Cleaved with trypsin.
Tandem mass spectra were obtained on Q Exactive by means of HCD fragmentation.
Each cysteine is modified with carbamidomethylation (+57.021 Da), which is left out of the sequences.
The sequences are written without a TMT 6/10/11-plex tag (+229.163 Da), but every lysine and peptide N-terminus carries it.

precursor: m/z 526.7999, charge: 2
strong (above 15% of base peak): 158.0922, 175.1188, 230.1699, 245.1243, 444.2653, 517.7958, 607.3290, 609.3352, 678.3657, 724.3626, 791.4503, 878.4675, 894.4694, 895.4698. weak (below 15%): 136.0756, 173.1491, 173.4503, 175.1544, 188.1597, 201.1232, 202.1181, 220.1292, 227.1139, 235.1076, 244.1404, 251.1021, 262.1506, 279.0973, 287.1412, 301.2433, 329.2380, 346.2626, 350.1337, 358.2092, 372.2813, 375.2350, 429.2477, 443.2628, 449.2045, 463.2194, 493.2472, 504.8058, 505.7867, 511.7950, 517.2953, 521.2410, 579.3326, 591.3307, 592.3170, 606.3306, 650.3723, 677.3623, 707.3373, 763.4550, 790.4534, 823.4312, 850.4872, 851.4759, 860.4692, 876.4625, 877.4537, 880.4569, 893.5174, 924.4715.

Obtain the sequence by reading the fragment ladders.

The precursor ion at m/z 526.7999 carries charge 2+, so its neutral mass is 1051.585 Da.

y series, reading in from the C-terminus, initial value water plus a proton (19.018):
y1 175.1188: +156.1010 = R
y2 262.1506: +87.0318 = S
y3 375.2350: +113.0844 = L/I
y5 609.3352: +234.1002 = tentatively A + Y, or F + S, or H + P, order unknown
y6 724.3626: +115.0274 = D
End of the y ladder to MH+: 328.23 = V with the terminal +229.16

b series | from N-terminus | start H+ (1.007):
b1 329.2380: +328.2307 = V with the terminal +229.16
b2 444.2653: +115.0273 = D
b3 607.3290: +163.0637 = Y
b4 678.3657: +71.0367 = A
b5 791.4503: +113.0846 = L/I
Difference between MH+ less water and the last b ion: 243.13 = tentatively R + S, order unknown

The peptide in the match is VDYAISR, at 1051.586 Da by calculation. Telling L from I takes more than these masses.

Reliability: 99%
Peak labels:
- y1, 175.12
- y2, 262.15
- y3, 375.24
- y5, 609.34
- y6, 724.36
- b1, 329.24
- b2, 444.27
- b3, 607.33
- b4, 678.37
- b5, 791.45
- y1-NH3, 158.09
- y2-H2O, 244.14
- y2-NH3, 245.12
- y3-NH3, 358.21
- y4-NH3, 429.25
- y5-H2O, 591.33
- y6-NH3, 707.34
- b6-H2O, 860.47
- a1, 301.24
- a3, 579.33
- a4, 650.37
- a5, 763.46
- precursor-H2O^2, 517.80
- int. IS, 201.12
- int. YA, 235.11
- int. DY-CO, 251.10
- int. DY, 279.10
- int. DYA, 350.13
- int. DYAI, 463.22
- Imm-Y, 136.08
- cleaved tag, 230.17